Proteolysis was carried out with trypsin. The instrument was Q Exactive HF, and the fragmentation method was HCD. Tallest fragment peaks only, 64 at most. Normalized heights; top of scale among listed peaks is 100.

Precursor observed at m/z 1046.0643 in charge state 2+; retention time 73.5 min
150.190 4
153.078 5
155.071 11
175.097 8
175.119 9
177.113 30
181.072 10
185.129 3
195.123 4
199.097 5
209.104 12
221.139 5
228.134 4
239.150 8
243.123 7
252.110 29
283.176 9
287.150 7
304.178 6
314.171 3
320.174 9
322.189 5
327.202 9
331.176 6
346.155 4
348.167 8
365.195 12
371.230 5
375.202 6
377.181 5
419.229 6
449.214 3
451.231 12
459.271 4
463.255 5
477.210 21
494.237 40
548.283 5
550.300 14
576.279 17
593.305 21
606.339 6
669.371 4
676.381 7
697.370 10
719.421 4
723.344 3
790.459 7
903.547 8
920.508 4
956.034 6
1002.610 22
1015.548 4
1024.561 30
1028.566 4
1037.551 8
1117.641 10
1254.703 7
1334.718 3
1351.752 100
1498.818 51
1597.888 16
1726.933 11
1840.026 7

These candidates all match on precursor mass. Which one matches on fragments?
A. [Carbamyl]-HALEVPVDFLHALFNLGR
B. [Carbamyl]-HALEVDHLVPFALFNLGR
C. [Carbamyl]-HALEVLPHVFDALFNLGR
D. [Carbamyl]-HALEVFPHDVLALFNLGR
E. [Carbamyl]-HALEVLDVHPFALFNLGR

D. In terms of matched b and y ions, the counts are 16 for A, 16 for B, 16 for C, 22 for D and 16 for E.

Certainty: high
Ion assignments: {"175.119": "y1", "459.271": "y4", "606.339": "y5", "719.421": "y6", "790.459": "y7", "903.547": "y8", "1002.610": "y9", "1117.641": "y10", "1254.703": "y11", "1351.752": "y12", "676.381": "y12(2+)", "1498.818": "y13", "1597.888": "y14", "1726.933": "y15", "1840.026": "y16", "920.508": "y16(2+)", "956.034": "y17(2+)", "181.072": "b1", "252.110": "b2", "365.195": "b3", "494.237": "b4", "593.305": "b5", "1334.718": "y12-NH3", "153.078": "a1", "1037.551": "precursor-NH3(2+)", "185.129": "int. AL", "228.134": "int. NL", "314.171": "int. ALE", "375.202": "int. LFN", "449.214": "int. PHDV"}